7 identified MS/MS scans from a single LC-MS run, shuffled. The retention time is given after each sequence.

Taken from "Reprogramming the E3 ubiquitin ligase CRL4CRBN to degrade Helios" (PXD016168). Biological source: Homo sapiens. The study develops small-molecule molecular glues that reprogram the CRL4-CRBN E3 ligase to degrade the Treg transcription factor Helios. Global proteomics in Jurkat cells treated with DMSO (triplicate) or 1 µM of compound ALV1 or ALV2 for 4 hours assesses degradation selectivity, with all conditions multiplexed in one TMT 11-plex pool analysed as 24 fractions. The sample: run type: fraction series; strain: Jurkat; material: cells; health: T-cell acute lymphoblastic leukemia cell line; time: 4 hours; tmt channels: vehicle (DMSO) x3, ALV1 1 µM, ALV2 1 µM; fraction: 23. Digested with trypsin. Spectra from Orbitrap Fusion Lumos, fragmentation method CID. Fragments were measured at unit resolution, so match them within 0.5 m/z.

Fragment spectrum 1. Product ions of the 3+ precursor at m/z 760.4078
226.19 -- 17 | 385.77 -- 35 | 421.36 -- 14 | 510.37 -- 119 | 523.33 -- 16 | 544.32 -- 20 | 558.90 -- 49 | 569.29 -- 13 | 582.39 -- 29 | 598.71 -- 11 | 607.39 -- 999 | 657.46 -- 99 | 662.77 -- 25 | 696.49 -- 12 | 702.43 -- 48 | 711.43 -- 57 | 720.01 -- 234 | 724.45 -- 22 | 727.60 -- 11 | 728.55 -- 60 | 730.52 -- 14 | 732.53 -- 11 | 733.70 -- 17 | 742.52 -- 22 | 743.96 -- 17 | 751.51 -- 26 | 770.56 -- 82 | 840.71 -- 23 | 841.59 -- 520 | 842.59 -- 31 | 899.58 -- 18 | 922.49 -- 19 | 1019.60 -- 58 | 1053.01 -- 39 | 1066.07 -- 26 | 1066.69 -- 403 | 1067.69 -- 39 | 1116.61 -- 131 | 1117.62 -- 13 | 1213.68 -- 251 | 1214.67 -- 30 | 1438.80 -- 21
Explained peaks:
* 385.77 = b6^2+
* 510.37 = y8^2+
* 544.32 = b4
* 558.90 = y9^2+
* 582.39 = b10^2+
* 607.39 = y10^2+
* 657.46 = b5
* 720.01 = y12^2+
* 742.52 = a6
* 770.56 = b6
* 841.59 = b7
* 842.59 = b7 isotope
* 922.49 = y7
* 1019.60 = y8
* 1053.01 = b18^2+
* 1066.69 = b9
* 1067.69 = b9 isotope
* 1116.61 = y9
* 1117.62 = y9 isotope
* 1213.68 = y10
* 1214.67 = y10 isotope
* 1438.80 = y12
Ranking:
- (tmt)-GAEGILAPQPPPPQQHQER - very strong, 99%
RT: 45.7 min

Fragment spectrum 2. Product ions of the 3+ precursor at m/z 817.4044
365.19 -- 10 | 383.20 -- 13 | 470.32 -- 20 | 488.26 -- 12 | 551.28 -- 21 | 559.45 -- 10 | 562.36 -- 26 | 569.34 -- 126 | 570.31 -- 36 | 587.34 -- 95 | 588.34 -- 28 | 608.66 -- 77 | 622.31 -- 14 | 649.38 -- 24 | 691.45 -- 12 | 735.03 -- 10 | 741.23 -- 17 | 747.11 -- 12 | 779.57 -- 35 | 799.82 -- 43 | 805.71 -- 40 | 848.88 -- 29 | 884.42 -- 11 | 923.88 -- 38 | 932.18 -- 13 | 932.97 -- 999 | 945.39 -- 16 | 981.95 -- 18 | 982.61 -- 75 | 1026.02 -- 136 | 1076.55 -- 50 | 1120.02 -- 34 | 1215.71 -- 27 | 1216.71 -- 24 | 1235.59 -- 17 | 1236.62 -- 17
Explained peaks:
* 562.36 = y3
* 569.34 = b6-H2O
* 570.31 = b6-H2O isotope
* 587.34 = b6
* 588.34 = b6 isotope
* 608.66 = y9^2+
* 779.57 = b16^2+
* 848.88 = y14^2+
* 932.97 = y16^2+
* 1026.02 = y18^2+
* 1076.55 = y19^2+
* 1120.02 = y20^2+
* 1215.71 = y9
* 1216.71 = y9 isotope
* 1235.59 = b13
* 1236.62 = b13 isotope
Ranking:
- DPSTSVPASGAHQPPQTTEGEK(tmt) - very strong, 99%
RT: 21.1 min

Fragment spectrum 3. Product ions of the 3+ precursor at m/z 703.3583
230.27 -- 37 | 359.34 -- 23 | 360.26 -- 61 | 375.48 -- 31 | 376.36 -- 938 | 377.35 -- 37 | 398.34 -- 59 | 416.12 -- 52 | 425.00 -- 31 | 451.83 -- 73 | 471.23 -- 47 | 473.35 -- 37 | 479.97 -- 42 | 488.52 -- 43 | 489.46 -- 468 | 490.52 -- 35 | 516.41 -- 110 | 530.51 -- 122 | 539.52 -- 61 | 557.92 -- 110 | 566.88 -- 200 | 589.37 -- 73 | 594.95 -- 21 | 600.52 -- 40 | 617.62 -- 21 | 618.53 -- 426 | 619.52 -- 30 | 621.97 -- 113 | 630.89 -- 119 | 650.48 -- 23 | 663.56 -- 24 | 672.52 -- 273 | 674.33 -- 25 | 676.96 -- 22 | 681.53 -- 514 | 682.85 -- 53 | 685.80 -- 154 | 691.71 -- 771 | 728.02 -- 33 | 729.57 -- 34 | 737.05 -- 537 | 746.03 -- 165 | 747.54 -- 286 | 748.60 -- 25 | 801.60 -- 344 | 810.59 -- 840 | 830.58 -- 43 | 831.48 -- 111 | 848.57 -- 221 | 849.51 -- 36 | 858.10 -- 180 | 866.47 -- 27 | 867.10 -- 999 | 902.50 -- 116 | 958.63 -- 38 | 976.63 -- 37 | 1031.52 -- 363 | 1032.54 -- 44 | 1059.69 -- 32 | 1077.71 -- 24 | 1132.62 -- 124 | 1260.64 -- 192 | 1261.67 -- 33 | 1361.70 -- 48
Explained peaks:
* 359.34 = y1-NH3
* 376.36 = y1
* 377.35 = y1 isotope
* 398.34 = b2
* 425.00 = y5^2+
* 451.83 = b7^2+
* 489.46 = y2
* 490.52 = y2 isotope
* 516.41 = b8^2+
* 530.51 = y7-H2O^2+
* 539.52 = y7^2+
* 557.92 = b9-H2O^2+
* 566.88 = b9^2+
* 594.95 = y8-H2O^2+
* 600.52 = y3-H2O
* 618.53 = y3
* 619.52 = y3 isotope
* 621.97 = b10-H2O^2+
* 672.52 = b11-H2O^2+
* 681.53 = b11^2+
* 729.57 = y4-H2O
* 737.05 = b12-H2O^2+
* 746.03 = b12^2+
* 747.54 = y4
* 748.60 = y4 isotope
* 801.60 = b13-H2O^2+
* 810.59 = b13^2+
* 830.58 = y5-H2O
* 831.48 = b6
* 848.57 = y5
* 849.51 = y5 isotope
* 858.10 = b14-H2O^2+
* 867.10 = b14^2+
* 902.50 = b7
* 958.63 = y6-H2O
* 976.63 = y6
* 1031.52 = b8
* 1032.54 = b8 isotope
* 1059.69 = y7-H2O
* 1077.71 = y7
* 1132.62 = b9
* 1260.64 = b10
* 1261.67 = b10 isotope
* 1361.70 = b11
Ranking:
- (tmt)-PASGC(cam)EAETQTEELK(tmt) - very strong, 99%
RT: 49.2 min

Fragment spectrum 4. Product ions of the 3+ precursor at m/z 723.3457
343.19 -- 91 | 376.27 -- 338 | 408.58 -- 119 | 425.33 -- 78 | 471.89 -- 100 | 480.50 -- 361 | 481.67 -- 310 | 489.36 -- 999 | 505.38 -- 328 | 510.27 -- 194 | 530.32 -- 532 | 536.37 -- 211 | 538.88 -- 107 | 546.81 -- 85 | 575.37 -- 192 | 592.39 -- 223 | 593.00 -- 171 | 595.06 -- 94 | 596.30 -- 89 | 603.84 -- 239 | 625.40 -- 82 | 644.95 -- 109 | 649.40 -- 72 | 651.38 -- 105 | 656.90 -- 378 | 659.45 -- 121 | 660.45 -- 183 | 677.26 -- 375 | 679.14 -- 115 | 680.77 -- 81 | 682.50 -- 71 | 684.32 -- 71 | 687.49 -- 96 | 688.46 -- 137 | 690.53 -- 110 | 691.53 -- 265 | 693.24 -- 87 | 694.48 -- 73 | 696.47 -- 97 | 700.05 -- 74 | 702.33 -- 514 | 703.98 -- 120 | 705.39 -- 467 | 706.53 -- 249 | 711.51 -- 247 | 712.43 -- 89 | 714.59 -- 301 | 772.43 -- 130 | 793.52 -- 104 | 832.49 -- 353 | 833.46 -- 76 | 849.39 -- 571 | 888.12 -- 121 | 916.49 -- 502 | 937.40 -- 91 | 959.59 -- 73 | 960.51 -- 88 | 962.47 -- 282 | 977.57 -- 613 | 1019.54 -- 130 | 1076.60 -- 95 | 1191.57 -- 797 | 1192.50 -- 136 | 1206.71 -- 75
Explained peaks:
* 376.27 = y1
* 425.33 = b6^2+
* 489.36 = y7^2+
* 505.38 = y2
* 510.27 = b8^2+
* 538.88 = b9^2+
* 546.81 = y8^2+
* 575.37 = y9^2+ or y3-NH3
* 592.39 = y3
* 603.84 = y10^2+
* 644.95 = b11^2+
* 649.40 = b4
* 651.38 = y11-H2O^2+
* 660.45 = y11^2+
* 688.46 = b12^2+ or y4-H2O
* 702.33 = b5-H2O
* 793.52 = y5
* 832.49 = b15^2+
* 849.39 = b6
* 888.12 = b16-H2O^2+
* 959.59 = y7-H2O
* 960.51 = y7-NH3
* 962.47 = b7
* 977.57 = y7
* 1019.54 = b8
* 1076.60 = b9
* 1191.57 = b10
* 1192.50 = b10 isotope
* 1206.71 = y10
Ranking:
- (tmt)-GDC(cam)SAELGGDPSSNSEK(tmt) - very strong, 99%
RT: 32.5 min

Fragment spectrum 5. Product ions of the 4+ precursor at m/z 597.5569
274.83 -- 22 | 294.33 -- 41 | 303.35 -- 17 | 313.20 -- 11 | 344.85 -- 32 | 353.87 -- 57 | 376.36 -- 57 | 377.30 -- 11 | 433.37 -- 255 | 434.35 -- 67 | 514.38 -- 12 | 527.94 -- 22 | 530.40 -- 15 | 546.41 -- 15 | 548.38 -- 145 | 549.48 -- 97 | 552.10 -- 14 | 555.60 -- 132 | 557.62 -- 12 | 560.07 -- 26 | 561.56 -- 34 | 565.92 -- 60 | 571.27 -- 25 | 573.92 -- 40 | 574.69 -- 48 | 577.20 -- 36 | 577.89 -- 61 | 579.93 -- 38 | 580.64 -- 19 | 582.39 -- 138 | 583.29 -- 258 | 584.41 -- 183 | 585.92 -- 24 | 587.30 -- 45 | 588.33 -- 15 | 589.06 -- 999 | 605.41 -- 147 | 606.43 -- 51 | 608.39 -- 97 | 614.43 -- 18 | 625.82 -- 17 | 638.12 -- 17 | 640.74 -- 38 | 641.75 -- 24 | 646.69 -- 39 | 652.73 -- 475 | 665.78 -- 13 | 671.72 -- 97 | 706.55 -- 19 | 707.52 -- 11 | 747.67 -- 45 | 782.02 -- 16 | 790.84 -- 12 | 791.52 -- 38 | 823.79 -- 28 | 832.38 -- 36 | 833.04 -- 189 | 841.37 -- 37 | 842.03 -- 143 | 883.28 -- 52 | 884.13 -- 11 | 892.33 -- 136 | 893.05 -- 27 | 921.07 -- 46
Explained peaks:
* 376.36 = y1
* 377.30 = y1 isotope
* 433.37 = y2
* 434.35 = y2 isotope
* 548.38 = y3
* 583.29 = a3
* 589.06 = b14-H2O^3+
* 605.41 = y4
* 606.43 = y4 isotope
* 652.73 = b16^3+
* 671.72 = b17^3+
* 747.67 = b11^2+
* 892.33 = b14^2+
Ranking:
- (tmt)-HFPEAGIHYPDSTTGDGK(tmt) - very strong, 99%
RT: 57.3 min

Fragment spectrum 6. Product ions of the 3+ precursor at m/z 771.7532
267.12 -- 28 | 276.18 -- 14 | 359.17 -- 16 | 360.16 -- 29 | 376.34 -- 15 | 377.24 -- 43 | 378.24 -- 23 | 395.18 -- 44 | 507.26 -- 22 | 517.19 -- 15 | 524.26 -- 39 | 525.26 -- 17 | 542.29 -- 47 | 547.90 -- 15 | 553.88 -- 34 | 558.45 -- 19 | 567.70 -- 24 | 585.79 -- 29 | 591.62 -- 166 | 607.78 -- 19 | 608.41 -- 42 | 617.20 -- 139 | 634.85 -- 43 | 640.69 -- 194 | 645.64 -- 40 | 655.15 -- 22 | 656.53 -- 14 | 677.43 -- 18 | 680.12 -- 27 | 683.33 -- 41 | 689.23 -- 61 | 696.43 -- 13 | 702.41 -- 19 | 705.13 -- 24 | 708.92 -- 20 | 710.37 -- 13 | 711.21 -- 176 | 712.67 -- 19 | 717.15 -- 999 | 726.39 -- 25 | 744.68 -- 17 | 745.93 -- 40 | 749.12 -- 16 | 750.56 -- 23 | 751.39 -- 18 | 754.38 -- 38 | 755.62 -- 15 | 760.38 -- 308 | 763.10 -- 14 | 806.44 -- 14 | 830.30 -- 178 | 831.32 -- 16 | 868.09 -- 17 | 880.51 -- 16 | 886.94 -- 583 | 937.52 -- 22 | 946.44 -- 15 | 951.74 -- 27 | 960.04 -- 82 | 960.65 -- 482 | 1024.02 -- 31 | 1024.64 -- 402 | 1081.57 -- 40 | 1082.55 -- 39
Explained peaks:
* 267.12 = y2
* 377.24 = y3-H2O
* 395.18 = y3
* 524.26 = y4-H2O
* 525.26 = y4-H2O isotope
* 542.29 = y4
* 617.20 = b9^2+
* 645.64 = b10^2+
* 717.15 = b12^2+
* 830.30 = b14^2+
* 886.94 = y16^2+ or b15^2+
* 937.52 = y8
* 960.04 = b16^2+
* 1024.02 = b17^2+
* 1081.57 = y10
Ranking:
- (tmt)-VIVQHPETVGSGPQLFQTF - very strong, 99%
RT: 180.6 min

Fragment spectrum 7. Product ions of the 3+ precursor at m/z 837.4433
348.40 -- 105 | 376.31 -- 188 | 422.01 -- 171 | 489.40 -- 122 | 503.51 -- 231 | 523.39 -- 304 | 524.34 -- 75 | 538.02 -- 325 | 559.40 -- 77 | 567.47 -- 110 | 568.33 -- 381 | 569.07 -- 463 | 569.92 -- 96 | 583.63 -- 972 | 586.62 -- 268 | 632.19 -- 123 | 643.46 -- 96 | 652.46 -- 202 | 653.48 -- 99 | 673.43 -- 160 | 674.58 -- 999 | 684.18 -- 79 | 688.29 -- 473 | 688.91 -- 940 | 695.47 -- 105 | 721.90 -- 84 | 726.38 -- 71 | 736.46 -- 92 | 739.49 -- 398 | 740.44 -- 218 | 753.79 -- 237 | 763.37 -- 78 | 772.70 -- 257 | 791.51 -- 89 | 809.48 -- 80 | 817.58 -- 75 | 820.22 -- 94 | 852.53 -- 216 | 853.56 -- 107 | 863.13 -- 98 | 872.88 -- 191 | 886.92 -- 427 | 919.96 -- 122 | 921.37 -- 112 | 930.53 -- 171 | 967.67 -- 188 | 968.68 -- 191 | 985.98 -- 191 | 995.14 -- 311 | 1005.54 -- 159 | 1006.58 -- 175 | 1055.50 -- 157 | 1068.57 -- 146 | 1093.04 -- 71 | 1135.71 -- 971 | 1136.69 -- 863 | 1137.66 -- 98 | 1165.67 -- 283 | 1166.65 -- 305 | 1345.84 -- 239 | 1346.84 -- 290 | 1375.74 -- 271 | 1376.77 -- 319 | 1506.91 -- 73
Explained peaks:
* 348.40 = b4^2+
* 376.31 = y1
* 422.01 = b5^2+
* 503.51 = b6^2+
* 523.39 = y2
* 524.34 = y2 isotope
* 559.40 = y8-H2O^2+
* 567.47 = b3
* 568.33 = y8^2+
* 583.63 = b7^2+
* 632.19 = b8^2+
* 652.46 = y3
* 653.48 = y3 isotope
* 673.43 = y10^2+
* 688.29 = b9^2+
* 695.47 = b4
* 739.49 = y4
* 740.44 = y4 isotope
* 753.79 = y11^2+
* 763.37 = b11-H2O^2+
* 772.70 = b11^2+
* 852.53 = y5
* 853.56 = y5 isotope
* 886.92 = b13^2+
* 967.67 = y6
* 1005.54 = b6
* 1135.71 = y8
* 1136.69 = y8 isotope
* 1165.67 = b7
* 1345.84 = y10
* 1375.74 = b9
Ranking:
- (tmt)-TVHQFYC(cam)PLPADLSEFK(tmt) - very strong, 99%
RT: 162.1 min